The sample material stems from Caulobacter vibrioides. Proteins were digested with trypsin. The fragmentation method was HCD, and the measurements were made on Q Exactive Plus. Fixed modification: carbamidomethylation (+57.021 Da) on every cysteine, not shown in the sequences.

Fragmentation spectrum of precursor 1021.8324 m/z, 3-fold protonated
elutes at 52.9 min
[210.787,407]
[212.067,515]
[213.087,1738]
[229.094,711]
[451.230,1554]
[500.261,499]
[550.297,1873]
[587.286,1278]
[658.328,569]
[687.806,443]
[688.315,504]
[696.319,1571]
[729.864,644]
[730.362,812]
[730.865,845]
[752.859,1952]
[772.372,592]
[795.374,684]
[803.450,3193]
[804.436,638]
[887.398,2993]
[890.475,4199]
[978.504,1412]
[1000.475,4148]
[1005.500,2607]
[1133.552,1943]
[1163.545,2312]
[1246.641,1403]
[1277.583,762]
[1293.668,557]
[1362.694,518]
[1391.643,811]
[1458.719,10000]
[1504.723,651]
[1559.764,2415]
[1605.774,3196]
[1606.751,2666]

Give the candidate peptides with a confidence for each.
RANSASANDLYNNLTPDLQDSPGVVFER, confident

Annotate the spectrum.
213.087 (internal PD), 229.094 (internal NN), 451.230 (y3+), 500.261 (b5+), 550.297 (y4+), 587.286 (b6+), 658.328 (b7+), 687.806 (b13-NH3++), 696.319 (b13++), 729.864 (y13++), 730.362 (y13++ isotope), 730.865 (y13++ 2nd isotope), 752.859 (b14++), 772.372 (b8+), 803.450 (y7+), 887.398 (b9+), 890.475 (y8+), 1000.475 (b10+), 1005.500 (y9+), 1133.552 (y10+), 1163.545 (b11+), 1246.641 (y11+), 1277.583 (b12+), 1391.643 (b13+), 1458.719 (y13+), 1504.723 (b14+), 1559.764 (y14+), 1605.774 (b15+)

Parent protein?
Soluble lytic murein transglycosylase SdpA (sdpA, A0A0H3C7P1), residues 244 to 271.